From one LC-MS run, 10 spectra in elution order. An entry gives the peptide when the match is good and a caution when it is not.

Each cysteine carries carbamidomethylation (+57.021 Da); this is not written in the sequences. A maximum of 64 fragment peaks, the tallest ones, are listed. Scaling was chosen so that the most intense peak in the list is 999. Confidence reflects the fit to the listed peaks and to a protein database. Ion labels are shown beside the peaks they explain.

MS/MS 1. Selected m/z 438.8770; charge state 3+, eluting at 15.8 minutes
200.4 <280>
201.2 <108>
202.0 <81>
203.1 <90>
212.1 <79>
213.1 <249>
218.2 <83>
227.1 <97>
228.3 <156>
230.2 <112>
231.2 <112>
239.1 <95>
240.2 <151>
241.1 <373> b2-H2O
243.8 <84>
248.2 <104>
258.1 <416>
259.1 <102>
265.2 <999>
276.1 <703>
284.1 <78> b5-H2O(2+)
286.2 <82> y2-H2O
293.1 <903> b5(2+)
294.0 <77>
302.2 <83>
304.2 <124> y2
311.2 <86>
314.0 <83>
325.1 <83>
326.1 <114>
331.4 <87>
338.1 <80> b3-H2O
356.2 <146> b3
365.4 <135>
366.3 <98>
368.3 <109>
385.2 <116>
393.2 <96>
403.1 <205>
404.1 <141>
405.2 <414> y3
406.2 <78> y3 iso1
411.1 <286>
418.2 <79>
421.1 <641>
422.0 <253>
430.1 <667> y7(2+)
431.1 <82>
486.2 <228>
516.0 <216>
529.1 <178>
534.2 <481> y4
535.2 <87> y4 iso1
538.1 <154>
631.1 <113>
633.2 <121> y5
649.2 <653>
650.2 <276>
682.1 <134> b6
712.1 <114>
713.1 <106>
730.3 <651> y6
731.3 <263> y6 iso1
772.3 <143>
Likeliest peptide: EED(-18.01)TKPVETER, possible, 50%; or EEDT(-18.01)KPVETER, unlikely, 20%; or EE(-18.01)DTKPVETER, unlikely, 10%; or E(-18.01)EDTKPVETER, unlikely, 10%
Positional isomers that this scan does not fully resolve.
Neutral mass: 1313.609 Da

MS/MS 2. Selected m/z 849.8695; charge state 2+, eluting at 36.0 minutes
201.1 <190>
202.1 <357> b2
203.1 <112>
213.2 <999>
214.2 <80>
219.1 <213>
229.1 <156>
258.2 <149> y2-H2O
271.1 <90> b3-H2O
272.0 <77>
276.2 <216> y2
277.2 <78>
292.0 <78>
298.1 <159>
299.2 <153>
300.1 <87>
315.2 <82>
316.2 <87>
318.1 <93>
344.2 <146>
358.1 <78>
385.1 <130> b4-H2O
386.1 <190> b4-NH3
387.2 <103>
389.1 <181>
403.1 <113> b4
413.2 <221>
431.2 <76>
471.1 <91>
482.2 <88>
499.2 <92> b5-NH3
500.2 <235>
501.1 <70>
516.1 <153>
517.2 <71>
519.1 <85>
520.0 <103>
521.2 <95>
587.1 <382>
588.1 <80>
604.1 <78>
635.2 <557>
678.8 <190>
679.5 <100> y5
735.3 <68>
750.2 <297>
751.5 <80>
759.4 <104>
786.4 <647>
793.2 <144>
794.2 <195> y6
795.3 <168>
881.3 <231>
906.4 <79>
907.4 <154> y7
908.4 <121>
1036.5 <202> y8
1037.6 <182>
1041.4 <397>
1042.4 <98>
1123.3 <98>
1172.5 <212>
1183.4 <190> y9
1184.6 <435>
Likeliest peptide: SNSNLFEIN(+0.98)CNEEK, likely, 80%; or SNSNLFEINCN(+0.98)EEK, unlikely, 10%
Positional isomers that this scan does not fully resolve.
Neutral mass: 1697.724 Da

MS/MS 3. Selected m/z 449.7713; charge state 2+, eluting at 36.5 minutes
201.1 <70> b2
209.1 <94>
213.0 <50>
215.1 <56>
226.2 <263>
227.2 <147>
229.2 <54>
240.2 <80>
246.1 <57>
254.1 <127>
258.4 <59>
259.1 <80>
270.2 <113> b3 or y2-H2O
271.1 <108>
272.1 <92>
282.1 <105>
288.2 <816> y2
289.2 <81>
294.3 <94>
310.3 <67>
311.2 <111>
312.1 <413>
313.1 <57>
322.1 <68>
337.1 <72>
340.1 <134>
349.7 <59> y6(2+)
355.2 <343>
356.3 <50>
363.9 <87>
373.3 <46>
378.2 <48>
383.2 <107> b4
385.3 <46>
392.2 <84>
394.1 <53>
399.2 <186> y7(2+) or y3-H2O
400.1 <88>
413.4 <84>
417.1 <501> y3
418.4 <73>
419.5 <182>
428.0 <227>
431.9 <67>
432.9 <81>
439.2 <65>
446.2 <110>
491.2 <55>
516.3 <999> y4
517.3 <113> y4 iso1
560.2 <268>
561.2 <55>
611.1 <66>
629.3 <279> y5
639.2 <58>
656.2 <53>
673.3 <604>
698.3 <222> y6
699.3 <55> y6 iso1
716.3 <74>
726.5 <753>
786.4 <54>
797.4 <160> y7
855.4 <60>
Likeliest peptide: TVS(-18.01)LVEIR, probable, 85%; or something else, unlikely, 15%
PTMs: dehydration on S3; Formula: C40H71N11O12; Precursor mass error: -0.4 ppm; Backbone bonds with an ion: 6 of 7; Neutral mass: 897.528 Da

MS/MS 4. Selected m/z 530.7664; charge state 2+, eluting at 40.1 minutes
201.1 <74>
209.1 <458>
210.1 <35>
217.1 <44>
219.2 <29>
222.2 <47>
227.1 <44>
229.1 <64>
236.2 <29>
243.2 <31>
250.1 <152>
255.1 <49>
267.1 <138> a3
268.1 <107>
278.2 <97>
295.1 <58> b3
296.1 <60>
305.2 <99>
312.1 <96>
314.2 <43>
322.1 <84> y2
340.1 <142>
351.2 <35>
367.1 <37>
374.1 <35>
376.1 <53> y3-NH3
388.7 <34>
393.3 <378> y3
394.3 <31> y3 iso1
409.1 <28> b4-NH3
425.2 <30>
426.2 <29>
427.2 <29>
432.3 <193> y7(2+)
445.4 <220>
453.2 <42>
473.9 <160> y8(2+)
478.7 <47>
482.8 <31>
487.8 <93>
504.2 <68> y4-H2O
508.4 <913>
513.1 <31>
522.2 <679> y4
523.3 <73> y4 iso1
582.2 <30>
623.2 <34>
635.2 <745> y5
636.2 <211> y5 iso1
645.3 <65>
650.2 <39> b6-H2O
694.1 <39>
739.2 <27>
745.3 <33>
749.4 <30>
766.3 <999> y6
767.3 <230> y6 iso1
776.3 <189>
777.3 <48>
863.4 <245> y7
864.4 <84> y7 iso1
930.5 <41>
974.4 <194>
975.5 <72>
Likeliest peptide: NT(-18.01)PMLEAFR, probable, 85%; or something else, unlikely, 15%
PTMs: dehydration on T2; Formula: C47H73N13O13S; Precursor mass error: +1.0 ppm; Backbone bonds with an ion: 7 of 8; Neutral mass: 1059.518 Da

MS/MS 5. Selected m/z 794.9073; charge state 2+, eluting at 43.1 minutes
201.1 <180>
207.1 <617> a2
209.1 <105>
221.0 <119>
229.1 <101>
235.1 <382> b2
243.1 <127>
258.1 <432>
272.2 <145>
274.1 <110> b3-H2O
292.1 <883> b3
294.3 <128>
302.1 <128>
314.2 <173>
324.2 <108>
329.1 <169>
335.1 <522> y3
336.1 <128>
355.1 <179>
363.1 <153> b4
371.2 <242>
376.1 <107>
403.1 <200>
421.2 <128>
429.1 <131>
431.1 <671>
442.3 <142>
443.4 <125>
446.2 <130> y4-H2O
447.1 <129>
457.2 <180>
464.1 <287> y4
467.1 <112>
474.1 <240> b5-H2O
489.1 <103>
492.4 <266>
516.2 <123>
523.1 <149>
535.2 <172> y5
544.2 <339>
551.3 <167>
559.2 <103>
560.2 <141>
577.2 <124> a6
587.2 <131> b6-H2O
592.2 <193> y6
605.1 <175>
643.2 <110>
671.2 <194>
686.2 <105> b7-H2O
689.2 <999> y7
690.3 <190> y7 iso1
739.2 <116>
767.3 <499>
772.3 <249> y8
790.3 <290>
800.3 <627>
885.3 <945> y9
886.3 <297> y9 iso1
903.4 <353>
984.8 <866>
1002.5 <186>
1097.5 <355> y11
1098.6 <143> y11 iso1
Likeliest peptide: AYGAELVLT(-18.01)PGAEGMK, possible, 55%; or AYGAE(-18.01)LVLTPGAEGMK, unlikely, 25%; or something else, unlikely, 20%
Positional isomers that this scan does not fully resolve.
Neutral mass: 1587.800 Da

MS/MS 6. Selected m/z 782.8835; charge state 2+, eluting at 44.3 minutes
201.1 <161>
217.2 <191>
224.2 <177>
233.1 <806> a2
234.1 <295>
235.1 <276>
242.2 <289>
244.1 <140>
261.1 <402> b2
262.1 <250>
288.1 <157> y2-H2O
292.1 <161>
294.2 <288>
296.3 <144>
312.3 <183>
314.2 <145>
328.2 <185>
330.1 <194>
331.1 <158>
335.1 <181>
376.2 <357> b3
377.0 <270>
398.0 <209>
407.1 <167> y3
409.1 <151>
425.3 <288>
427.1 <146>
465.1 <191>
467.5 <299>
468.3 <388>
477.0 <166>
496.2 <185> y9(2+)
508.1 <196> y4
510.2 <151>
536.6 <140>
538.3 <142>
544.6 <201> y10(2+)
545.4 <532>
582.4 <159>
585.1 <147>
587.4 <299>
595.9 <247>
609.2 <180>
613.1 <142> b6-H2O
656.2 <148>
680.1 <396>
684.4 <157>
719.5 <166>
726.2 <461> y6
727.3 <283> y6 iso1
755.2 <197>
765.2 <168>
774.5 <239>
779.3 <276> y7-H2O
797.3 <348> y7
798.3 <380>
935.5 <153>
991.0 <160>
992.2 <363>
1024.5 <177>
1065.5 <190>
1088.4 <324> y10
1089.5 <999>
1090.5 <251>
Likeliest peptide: FLDTPGHAAFTTMR, confident, 99%
PTMs: none; Formula: C70H105N19O20S; Precursor mass error: +1.3 ppm; Backbone bonds with an ion: 8 of 13; Neutral mass: 1563.752 Da

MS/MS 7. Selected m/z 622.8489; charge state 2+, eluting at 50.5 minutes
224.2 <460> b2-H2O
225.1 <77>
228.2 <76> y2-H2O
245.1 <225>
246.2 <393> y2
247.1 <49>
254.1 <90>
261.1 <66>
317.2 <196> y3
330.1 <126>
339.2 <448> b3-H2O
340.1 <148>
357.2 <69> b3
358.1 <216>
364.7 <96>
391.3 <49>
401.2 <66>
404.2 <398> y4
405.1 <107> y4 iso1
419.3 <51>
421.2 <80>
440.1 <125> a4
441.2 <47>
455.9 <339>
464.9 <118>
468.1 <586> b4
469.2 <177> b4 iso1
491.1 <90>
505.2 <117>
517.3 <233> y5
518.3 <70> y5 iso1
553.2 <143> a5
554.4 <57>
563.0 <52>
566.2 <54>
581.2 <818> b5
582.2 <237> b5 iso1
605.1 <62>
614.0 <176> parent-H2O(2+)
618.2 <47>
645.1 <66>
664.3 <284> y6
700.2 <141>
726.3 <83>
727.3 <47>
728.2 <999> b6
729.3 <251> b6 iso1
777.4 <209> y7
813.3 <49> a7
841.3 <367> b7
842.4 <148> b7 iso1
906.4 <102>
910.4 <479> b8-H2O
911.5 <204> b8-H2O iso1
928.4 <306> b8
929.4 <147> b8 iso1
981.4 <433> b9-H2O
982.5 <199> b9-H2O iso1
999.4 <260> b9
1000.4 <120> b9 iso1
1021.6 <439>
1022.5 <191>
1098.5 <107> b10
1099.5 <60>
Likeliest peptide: QIDE(-18.01)LFLSAVK, possible, 50%; or QID(-18.01)ELFLSAVK, unlikely, 30%; or something else, unlikely, 20%
Positional isomers that this scan does not fully resolve.
Neutral mass: 1243.683 Da

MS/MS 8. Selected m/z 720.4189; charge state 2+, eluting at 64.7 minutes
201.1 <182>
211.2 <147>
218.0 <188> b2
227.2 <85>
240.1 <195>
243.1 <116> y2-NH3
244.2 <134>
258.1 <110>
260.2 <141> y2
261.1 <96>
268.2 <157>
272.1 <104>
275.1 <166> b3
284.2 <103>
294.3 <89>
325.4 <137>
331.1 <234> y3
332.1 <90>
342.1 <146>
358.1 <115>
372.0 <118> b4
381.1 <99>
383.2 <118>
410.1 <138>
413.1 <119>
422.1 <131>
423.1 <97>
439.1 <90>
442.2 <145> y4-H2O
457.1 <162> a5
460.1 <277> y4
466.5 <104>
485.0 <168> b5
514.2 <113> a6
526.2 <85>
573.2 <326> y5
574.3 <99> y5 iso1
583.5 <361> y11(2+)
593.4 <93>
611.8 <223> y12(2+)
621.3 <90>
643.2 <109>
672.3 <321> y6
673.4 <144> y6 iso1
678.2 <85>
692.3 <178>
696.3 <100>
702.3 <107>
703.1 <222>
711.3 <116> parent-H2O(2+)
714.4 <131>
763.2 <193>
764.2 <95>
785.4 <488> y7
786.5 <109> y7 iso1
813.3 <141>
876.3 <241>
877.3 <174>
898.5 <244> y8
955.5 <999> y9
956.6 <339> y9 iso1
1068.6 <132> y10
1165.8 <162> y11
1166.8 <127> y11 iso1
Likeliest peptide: GCGPIGLLVIEALK, confident, 99%
PTMs: only the fixed ones; Formula: C65H114N16O18S; Precursor mass error: +1.0 ppm; Backbone bonds with an ion: 11 of 13; Neutral mass: 1438.823 Da

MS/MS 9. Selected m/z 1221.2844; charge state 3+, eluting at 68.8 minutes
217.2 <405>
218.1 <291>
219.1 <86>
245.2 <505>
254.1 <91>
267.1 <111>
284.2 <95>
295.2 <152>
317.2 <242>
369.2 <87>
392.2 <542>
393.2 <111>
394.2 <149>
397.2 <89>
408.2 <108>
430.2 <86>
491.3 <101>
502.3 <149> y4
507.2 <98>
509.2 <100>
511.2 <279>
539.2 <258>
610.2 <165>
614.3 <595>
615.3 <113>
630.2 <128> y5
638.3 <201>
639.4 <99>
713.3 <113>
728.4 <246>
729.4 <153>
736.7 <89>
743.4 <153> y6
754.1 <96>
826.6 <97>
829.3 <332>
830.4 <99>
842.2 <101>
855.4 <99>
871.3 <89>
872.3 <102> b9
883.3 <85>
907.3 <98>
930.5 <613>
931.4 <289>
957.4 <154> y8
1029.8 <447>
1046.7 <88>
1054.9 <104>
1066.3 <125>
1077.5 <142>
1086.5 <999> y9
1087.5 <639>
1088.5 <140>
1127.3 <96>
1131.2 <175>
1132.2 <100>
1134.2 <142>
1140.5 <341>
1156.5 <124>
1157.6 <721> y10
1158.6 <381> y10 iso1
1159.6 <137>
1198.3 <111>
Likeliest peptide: SMGITDLPGGFVLTGGQAAM(+15.99)PGVMSLAQ(+0.98)DVLQNNVR, unlikely, 35%; or SMGITDLPGGFVLTGGQAAM(+15.99)PGVMSLAQDVLQNNVR with an M+1 precursor, unlikely, 20%; or SMGITDLPGGFVLTGGQAAMPGVM(+15.99)SLAQDVLQNNVR with an M+1 precursor, unlikely, 10%; or something else, unlikely, 35%
Neutral mass: 3660.831 Da

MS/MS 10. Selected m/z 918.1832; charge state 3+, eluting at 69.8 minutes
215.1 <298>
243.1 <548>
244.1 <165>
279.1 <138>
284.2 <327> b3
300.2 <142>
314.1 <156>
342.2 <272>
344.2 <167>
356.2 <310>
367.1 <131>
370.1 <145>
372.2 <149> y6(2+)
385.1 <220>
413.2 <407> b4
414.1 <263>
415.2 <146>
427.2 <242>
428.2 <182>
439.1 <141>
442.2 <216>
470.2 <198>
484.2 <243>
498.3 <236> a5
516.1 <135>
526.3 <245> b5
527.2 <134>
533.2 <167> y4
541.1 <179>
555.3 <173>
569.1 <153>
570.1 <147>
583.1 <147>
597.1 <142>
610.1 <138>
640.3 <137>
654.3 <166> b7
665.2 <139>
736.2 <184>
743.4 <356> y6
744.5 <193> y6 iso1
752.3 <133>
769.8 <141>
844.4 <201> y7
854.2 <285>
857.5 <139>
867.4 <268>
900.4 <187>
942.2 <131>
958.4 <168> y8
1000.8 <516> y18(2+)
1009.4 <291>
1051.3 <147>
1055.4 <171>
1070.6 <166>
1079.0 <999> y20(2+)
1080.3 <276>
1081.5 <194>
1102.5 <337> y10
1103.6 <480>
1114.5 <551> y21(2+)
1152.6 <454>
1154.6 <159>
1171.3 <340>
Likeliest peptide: AVLELAGVADILSK(+70.04)SLGSNTPINMIR, unlikely, 35%; or something else, likely, 65%
Neutral mass: 2751.528 Da

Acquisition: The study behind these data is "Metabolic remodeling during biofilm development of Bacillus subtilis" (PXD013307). Sample from Bacillus subtilis subsp. subtilis NCIB 3610 = ATCC 6051 = DSM 10. Sample conditions: strain: NCIB 3610; material: pellicle biofilm cells; time: 32 h. Proteolytic enzyme: trypsin. Precursor fragmentation: HCD. The fragment scans are low resolution (about ±0.5 m/z).